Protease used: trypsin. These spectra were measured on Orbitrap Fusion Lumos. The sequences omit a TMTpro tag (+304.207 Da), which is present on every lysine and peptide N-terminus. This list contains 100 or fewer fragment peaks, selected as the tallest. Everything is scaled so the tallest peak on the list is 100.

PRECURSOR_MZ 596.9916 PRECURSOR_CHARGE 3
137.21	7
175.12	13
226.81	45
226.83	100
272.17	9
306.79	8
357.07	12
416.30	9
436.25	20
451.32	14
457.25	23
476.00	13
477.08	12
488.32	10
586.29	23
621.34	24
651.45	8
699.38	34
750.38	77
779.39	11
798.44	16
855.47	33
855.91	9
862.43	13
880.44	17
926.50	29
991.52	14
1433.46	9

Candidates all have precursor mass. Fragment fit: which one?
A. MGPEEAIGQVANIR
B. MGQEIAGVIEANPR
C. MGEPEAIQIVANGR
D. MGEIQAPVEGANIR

Selected: B, MGQEIAGVIEANPR. Matched b and y ions by option: 2 for A, 12 for B, 2 for C and 4 for D.

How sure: 99%
What each peak is:
- 175.12: y1
- 272.17: y2
- 436.25: b1
- 457.25: y4
- 586.29: y5
- 621.34: b3
- 699.38: y6
- 750.38: b4
- 798.44: y7
- 855.47: y8
- 926.50: y9
- 991.52: b7